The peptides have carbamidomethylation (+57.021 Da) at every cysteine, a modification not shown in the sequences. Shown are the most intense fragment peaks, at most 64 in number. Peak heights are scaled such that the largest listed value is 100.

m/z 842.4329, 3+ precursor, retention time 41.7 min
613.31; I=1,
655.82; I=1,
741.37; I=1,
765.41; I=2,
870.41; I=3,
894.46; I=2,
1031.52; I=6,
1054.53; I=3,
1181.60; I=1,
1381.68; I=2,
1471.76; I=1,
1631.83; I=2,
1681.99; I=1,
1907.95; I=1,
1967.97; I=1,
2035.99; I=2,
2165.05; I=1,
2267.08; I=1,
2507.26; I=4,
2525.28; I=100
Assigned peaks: 765.41 y6+, 894.46 y7+ +E, 1031.52 y8+ +H, 1471.76 y12+, 613.31 b5+, 741.37 b6+ +Q, 870.41 b7+ +E, 1054.53 b9+ +LA, 655.82 b11++ +QQ, 1381.68 b12+ +A, 1631.83 b14+ +IH, 1907.95 b16+ +EF, 2035.99 b17+ +Q, 2165.05 b18+ +E, 1181.60 b20-NH3++, 2525.28 prec+
Suggested sequence: RQDNVQELAQQAIHEFQETLK - almost certain
Modifications: none
Calculated monoisotopic mass: 2524.2670 Da
Precursor mass error: +3.9 ppm
Intensity explained: 95%
Protein match: Antiviral innate immune response effector IFIT1 (Ifit1, Q64282)
Residues: 303-323
Order not fixed by the main ion series: R1-V5, L8-A9, T19-K21

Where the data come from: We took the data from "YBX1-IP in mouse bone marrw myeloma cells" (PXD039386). The origin of the sample is Mus musculus. Sample conditions: material: bone marrow myeloma cells; treatment: immunoprecipitation with anti-YBX1 antibody; extract: YBX1 immunoprecipitate, in-gel trypsin digest. Digestion protease: trypsin. Precursors were fragmented using CID; instrument: Q Exactive HF.